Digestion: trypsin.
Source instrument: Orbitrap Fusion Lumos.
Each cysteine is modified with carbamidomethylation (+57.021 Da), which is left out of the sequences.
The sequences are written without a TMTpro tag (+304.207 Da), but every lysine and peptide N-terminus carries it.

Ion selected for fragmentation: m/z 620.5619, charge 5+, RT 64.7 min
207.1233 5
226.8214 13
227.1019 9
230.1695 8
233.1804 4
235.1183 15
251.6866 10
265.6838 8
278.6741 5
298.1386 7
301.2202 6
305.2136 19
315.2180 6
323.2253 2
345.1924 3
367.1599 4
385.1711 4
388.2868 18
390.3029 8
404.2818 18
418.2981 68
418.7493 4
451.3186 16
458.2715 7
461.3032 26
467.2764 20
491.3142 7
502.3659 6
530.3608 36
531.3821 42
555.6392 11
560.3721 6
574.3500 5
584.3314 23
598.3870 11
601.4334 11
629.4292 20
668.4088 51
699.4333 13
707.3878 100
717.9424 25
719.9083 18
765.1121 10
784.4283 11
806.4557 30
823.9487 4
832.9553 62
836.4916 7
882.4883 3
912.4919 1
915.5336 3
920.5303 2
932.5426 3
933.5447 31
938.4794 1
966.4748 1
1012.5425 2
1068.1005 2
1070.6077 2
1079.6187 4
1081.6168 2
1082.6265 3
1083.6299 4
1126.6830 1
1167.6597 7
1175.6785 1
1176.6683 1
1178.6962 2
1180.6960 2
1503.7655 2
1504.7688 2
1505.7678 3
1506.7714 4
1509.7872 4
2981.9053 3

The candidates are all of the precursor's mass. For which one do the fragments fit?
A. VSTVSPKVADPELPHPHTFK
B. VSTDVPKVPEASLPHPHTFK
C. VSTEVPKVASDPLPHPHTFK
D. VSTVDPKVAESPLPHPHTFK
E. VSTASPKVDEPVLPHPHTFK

Final answer: B, VSTDVPKVPEASLPHPHTFK.

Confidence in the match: 99%
Peak assignments: 451.32 (y1 +K), 598.39 (y2 +F), 699.43 (y3 +T), 836.49 (y4 +H), 418.75 (y4^2+), 933.54 (y5 +P), 467.28 (y5^2+), 1070.61 (y6 +H), 1167.66 (y7 +P), 584.33 (y7^2+), 719.91 (y10^2+ +ASL), 784.43 (y11^2+ +E), 832.96 (y12^2+ +P), 555.64 (y12^3+), 882.49 (y13^2+ +V), 765.11 (y15^3+ +PK), 404.28 (b1 +V), 491.31 (b2 +S), 707.39 (b4 +TD), 806.46 (b5 +V), 668.41 (b7^2+ +PK), 717.94 (b8^2+ +V), 1083.63 (b15^2+), 915.53 (y5-H2O), 458.27 (y5-H2O^2+), 823.95 (y12-H2O^2+), 574.35 (b3-H2O), 207.12 (int PH-CO), 227.10 (int PE), 235.12 (int PH), 298.14 (int PEA), 385.17 (int PEAS), 502.37 (int PK-CO), 530.36 (int PK), 629.43 (int VPK), 305.21 (intact tag)